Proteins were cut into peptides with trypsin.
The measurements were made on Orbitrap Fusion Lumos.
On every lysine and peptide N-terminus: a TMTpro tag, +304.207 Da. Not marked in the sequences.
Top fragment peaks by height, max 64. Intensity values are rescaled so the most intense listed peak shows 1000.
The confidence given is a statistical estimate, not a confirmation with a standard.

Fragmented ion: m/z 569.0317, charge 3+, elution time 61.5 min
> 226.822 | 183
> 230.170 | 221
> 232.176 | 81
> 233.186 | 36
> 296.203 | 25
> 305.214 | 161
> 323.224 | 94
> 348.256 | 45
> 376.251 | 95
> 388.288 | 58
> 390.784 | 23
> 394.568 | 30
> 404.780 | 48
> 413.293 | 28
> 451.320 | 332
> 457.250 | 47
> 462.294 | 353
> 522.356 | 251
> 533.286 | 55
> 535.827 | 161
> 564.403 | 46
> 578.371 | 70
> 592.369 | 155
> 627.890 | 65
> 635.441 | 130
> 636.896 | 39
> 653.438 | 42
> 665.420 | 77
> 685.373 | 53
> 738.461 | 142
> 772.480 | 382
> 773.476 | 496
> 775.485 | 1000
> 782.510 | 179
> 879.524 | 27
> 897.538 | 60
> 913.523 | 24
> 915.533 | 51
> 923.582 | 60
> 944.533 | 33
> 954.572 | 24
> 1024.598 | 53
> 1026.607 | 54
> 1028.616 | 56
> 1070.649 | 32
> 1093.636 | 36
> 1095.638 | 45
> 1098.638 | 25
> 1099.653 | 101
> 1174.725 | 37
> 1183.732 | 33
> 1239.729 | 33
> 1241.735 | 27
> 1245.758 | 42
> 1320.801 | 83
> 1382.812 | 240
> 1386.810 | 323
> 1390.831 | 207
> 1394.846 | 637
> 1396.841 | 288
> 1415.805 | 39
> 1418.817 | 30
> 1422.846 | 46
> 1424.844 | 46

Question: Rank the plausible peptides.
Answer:
1) AKDFLAK	99%

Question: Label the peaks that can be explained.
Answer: 305.214 (cleaved tag) | 348.256 (a1) | 376.251 (b1) | 404.780 (b2++) | 451.320 (y1) | 462.294 (b3++) | 522.356 (y2) | 535.827 (b4++) | 592.369 (b5++) | 627.890 (b6++) | 635.441 (y3) | 665.420 (y6++) | 782.510 (y4) | 879.524 (y5-H2O) | 897.538 (y5) | 923.582 (b3) | 1070.649 (b4) | 1183.732 (b5)

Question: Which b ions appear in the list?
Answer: b1, b2, b3, b4, b5 and b6.